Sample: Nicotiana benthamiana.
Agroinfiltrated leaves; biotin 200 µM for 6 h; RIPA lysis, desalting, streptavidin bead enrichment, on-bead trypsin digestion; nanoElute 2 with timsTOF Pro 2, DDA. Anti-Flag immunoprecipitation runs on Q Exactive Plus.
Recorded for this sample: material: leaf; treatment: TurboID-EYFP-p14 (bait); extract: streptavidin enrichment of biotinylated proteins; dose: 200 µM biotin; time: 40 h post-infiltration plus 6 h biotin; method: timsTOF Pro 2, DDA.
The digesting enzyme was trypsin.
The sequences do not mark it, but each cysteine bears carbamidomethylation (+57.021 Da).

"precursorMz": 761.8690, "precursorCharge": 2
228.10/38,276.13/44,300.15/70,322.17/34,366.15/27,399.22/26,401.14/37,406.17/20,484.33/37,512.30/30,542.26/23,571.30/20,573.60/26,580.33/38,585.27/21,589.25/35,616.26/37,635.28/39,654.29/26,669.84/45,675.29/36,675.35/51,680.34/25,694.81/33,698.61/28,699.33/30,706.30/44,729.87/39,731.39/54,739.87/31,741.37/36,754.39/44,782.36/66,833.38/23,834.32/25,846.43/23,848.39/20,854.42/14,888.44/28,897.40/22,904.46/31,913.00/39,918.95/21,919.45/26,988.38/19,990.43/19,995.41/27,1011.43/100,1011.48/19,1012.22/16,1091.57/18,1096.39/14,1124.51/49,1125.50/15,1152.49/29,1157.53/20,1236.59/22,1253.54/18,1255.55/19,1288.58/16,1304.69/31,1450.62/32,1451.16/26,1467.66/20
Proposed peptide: VGLELNDFGM(ox)QQR (confidence 99%)
Modified residues: oxidation on M10
Chemical formula: C64H103N19O22S
Precursor mass error: -0.7 ppm
Explained intensity: 21%
Cleavages seen: 6 of 12
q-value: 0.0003
Neutral mass: 1521.723 Da
Residues the ladder does not order: V1-L3, G9-R13
Identified fragments: {"782.36": "y(6)", "897.40": "y(7) +D", "1011.43": "y(8) +N", "1124.51": "y(9) +L", "1253.54": "y(10) +E", "399.22": "b(4)", "512.30": "b(5) +L", "741.37": "b(7) +ND", "888.44": "b(8) +F", "571.30": "y(5)-64", "833.38": "y(7)-64"}